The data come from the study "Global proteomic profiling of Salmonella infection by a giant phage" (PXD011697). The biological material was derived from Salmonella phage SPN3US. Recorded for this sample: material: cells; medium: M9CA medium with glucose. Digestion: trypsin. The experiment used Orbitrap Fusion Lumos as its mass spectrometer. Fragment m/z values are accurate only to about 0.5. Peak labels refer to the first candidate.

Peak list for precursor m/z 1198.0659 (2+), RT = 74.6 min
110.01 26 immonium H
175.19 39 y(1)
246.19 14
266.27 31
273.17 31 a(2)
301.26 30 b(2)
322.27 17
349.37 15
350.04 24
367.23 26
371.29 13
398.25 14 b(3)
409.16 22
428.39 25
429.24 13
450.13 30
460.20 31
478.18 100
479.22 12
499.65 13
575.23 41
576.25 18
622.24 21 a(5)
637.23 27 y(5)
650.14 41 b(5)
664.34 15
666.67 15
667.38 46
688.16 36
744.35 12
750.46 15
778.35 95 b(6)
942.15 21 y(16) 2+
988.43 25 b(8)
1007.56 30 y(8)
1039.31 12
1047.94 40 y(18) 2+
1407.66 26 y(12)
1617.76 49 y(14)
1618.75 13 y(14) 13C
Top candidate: NWPDHQPLPSTDQLEYLADR
Reliability: good
Monoisotopic mass: 2394.1240 Da; Precursor mass error: -2.8 ppm; Matched intensity: 47%; Order not fixed by the main ion series: N1-W2, P7-L8, P9-D12, Q13-E15, Y16-D19